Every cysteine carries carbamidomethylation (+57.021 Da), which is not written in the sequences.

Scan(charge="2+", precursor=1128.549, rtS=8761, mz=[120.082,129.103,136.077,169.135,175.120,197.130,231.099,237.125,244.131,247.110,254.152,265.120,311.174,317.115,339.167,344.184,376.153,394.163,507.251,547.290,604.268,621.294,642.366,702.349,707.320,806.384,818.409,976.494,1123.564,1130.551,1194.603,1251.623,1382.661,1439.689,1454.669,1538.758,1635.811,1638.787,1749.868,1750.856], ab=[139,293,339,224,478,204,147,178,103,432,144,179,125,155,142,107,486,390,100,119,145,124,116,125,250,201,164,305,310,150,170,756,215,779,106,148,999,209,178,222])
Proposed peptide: YTELNPVGMGAFGLVCSAVDR [very high]
Modified residues: only the fixed ones | Molecular formula: C98H154N26O31S2 | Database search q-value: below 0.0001 | Protein match: Mitogen-activated protein kinase HOG1 (HOG1, Q92207) | Stretches of unproven order: Y1-T2, G13-L14, S17-D20
Annotation: y16 = 1635.81, y14 = 1439.69, y12 = 1251.62, b3-H2O = 376.15, y1 = 175.12, b2-H2O = 247.11, b3 = 394.16, imm Y = 136.08, y10 = 1123.56, y9 = 976.49, y6 = 707.32, internal PV-CO = 169.14, y13 = 1382.66, internal PV = 197.13, y7 = 806.38, b2 = 265.12, a2 = 237.13, y17 = 1749.87, y11 = 1194.60, y16 2+ = 818.41, y15 = 1538.76, internal TE = 231.10, b5-NH3 = 604.27, internal PVG = 254.15, imm F = 120.08, internal NPV = 311.17, b5 = 621.29, y5 = 547.29, internal TEL = 344.18, b4 = 507.25

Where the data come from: Derived from Candida albicans. Recorded for this sample: material: isolated mitochondria; extract: FASP trypsin digest. Proteolysis: trypsin. Setup: LTQ Orbitrap Elite, HCD.